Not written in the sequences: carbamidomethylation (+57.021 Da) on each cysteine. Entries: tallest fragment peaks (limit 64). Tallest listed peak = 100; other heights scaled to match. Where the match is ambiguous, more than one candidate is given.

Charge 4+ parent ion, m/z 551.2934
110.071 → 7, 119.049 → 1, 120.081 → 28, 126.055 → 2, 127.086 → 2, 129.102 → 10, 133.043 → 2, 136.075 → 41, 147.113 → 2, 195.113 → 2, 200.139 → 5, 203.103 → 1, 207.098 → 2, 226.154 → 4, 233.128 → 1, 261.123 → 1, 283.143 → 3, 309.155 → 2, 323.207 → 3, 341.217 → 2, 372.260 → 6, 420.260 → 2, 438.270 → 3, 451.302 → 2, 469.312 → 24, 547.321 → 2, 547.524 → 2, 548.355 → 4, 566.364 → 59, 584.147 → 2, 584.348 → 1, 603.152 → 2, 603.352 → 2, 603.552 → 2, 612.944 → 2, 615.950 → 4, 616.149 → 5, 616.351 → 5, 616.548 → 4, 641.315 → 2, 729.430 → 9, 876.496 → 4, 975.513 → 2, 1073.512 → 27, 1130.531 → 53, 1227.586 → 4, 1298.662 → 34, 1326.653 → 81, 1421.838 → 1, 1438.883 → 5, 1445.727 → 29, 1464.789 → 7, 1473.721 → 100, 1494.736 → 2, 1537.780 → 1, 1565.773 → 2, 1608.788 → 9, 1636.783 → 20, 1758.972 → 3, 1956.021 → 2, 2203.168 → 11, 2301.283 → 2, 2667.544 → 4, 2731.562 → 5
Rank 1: SRGLRVCEDGPVFYPPPKK
Conf.: 0.99
Modified residues: only the fixed ones
Molecular formula: C99H156N28O27S
Theoretical neutral mass: 2201.1415 Da
Precursor mass error: +1.3 ppm
Cleavages seen: 9 of 18
Protein match: Ribonuclease T2 (RNASET2, O00584)
Organism: Homo sapiens
Measured neutral mass: 2201.144 Da
Stretches of unproven order: S1-D9, P17-K18
Explained peaks: 1473.721 b13, 1326.653 b12, 566.364 y5, 1130.531 b10, 136.075 immonium Y, 1298.662 a12, 1445.727 a13, 120.081 immonium F, 1073.512 b9, 469.312 y4, 1636.783 b14, 129.102 y1-H2O, 1608.788 a14, 729.430 y6, 372.260 y3, 226.154 internal-PK, 1227.586 b11, 876.496 y7, 323.207 internal-PPK, 420.260 internal-PPPK, 195.113 internal-PP, 451.302 y4-H2O, 147.113 y1, 133.043 immonium C(cam), 233.128 internal-YP-CO, 261.123 internal-YP

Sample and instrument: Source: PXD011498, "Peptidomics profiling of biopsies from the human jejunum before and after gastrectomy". Origin (species): Homo sapiens. Sample details: material: jejunum biopsy tissue; extract: peptides, guanidine HCl homogenate, acetonitrile precipitation, HLB solid phase extraction, reduced and alkylated. Note that the peptides were measured with no protease digestion. The mass spectrometer used for acquisition was Q Exactive.